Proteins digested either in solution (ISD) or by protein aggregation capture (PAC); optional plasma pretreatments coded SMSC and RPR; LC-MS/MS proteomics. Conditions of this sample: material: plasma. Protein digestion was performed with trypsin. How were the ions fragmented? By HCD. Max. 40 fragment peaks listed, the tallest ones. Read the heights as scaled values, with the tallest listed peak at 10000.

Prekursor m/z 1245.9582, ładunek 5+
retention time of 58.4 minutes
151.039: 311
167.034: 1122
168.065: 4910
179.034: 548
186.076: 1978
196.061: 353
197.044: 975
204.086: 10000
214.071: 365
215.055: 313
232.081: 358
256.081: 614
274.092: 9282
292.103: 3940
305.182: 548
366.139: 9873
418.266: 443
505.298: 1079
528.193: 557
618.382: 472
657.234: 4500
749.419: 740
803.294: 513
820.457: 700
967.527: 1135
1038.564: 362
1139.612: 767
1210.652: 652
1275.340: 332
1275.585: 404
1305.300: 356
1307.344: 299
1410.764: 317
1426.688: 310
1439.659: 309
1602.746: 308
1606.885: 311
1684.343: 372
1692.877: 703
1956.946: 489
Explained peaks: no ion series assigned
Interpretation: none found
Precursor neutral mass: 6224.755 Da